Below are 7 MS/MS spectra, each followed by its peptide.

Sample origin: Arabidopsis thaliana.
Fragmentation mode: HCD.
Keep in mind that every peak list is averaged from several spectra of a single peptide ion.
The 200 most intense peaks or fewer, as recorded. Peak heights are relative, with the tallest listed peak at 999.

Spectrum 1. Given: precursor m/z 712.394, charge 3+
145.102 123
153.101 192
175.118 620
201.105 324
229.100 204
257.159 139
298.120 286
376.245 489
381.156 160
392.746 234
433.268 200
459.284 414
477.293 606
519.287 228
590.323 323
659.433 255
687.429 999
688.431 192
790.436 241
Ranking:
- [iTRAQ8plex]-ATPLPMSTLESLASSAVR: 90%
Bonds covered: 7 of 17
Order not shown by the fragments: P3-L4, P5-E10, S11-L12, S14-V17
Ion assignments: 175.118 y1; 201.105 int(PM-CO); 229.100 int(PM); 257.159 y2-NH3; 376.245 b1; 459.284 b2-H2O; 477.293 b2; 519.287 y5; 590.323 y6; 659.433 a4; 687.429 b4; 688.431 b4 13C; 790.436 y8

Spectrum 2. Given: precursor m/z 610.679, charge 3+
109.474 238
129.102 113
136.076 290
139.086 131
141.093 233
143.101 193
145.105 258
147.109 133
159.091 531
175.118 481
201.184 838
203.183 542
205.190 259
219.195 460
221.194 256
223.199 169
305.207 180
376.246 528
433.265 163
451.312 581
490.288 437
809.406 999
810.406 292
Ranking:
- [iTRAQ8plex]-AGGFGDILTDQK[iTRAQ8plex]: 90%
Bonds covered: 5 of 11
Source protein: 6-phosphogluconate dehydrogenase, decarboxylating 2 (PGD2, Q9FWA3)
Position in protein: 311-322
Order not shown by the fragments: F4-D6, I7-Q11
Ion assignments: 305.207 intact tag; 376.246 b1; 433.265 b2; 451.312 y1; 490.288 b3; 809.406 b6; 810.406 b6 13C

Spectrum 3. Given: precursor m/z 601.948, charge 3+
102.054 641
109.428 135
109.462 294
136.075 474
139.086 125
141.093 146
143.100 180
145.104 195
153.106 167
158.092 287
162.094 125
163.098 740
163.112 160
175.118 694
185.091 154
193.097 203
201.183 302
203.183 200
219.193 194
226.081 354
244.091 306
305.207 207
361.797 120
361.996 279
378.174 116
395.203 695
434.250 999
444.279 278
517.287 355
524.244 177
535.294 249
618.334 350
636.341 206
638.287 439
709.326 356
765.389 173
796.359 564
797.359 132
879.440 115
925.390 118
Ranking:
- [iTRAQ8plex]-ETTENESANEGYR: 99%
Bonds covered: 11 of 12
Source protein: Photosystem II protein D1 (psbA, P83755)
Position in protein: 226-238
Order not shown by the fragments: G11-Y12
Ion assignments: 102.054 immonium E; 136.075 immonium Y; 158.092 y1-NH3; 175.118 y1; 226.081 int(EN-H2O); 244.091 int(EN); 305.207 intact tag; 378.174 y3-NH3; 395.203 y3; 434.250 b1; 517.287 b2-H2O; 524.244 y4; 535.294 b2; 618.334 b3-H2O; 636.341 b3; 638.287 y5; 709.326 y6; 765.389 b4; 796.359 y7; 797.359 y7 13C; 879.440 b5; 925.390 y8

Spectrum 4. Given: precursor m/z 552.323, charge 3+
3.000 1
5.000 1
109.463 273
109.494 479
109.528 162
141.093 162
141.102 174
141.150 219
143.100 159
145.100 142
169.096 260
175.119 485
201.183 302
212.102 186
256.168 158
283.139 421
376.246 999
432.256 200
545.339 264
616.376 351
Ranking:
- [iTRAQ8plex]-APGGAPANVAIAVSR: 90%
Bonds covered: 5 of 14
Order not shown by the fragments: P2-V9, A12-S14
Ion assignments: 141.102 int(AP-CO); 169.096 int(AP); 175.119 y1; 212.102 int(PGG); 256.168 int(AIA); 283.139 int(PAN); 376.246 b1; 432.256 y4; 545.339 y5; 616.376 y6

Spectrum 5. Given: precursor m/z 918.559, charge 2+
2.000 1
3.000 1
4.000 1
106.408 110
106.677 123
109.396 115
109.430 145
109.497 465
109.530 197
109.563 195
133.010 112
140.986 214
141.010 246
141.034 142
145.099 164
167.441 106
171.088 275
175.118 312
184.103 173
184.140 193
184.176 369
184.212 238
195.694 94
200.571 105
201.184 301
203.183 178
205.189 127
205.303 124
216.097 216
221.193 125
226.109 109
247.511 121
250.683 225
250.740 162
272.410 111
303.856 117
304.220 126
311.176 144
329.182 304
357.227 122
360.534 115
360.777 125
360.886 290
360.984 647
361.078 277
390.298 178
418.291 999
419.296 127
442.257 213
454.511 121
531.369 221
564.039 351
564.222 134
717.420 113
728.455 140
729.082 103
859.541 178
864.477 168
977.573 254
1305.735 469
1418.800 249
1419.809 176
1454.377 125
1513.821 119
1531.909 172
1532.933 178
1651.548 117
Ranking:
- [iTRAQ8plex]-LISQIISSLTTSLR: 90%
Bonds covered: 5 of 13
Order not shown by the fragments: S3-I5, S7-L13
Ion assignments: 175.118 y1; 329.182 int(ISQ); 357.227 y3-H2O; 390.298 a1; 418.291 b1; 419.296 b1 13C; 442.257 int(ISQI); 531.369 b2; 728.455 b4-H2O; 859.541 b5; 864.477 y8; 977.573 y9; 1305.735 y12; 1418.800 y13; 1419.809 y13 13C; 1531.909 b12-NH3; 1532.933 b12-NH3 13C

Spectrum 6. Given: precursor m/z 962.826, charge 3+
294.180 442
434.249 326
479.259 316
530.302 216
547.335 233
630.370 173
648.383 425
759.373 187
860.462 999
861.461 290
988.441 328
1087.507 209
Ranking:
- [iTRAQ8plex]-EITPDPLTEALESVVGGDNDQLGGR: 90%
Bonds covered: 8 of 24
Order not shown by the fragments: P4-D5, P6-V14, G16-D18, N19-D20, Q21-R25
Ion assignments: 434.249 b1; 530.302 y5; 547.335 b2; 630.370 b3-H2O; 648.383 b3; 759.373 y7; 860.462 b5; 861.461 b5 13C; 988.441 y10; 1087.507 y11

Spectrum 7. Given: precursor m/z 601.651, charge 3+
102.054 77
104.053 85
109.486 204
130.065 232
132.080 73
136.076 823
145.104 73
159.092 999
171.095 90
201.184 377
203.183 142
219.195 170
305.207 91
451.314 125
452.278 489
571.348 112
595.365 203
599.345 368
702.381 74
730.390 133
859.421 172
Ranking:
- [iTRAQ8plex]-FFMEWYSGK[iTRAQ8plex]: 99%
Bonds covered: 6 of 8
Source protein: Beta-amylase 3, chloroplastic (BAM3, O23553)
Position in protein: 337-345
Order not shown by the fragments: W5-Y6, S7-G8
Ion assignments: 102.054 immonium E; 104.053 immonium M; 136.076 immonium Y; 159.092 immonium W; 305.207 intact tag; 451.314 y1; 452.278 b1; 571.348 a2; 595.365 y3; 599.345 b2; 702.381 a3; 730.390 b3; 859.421 b4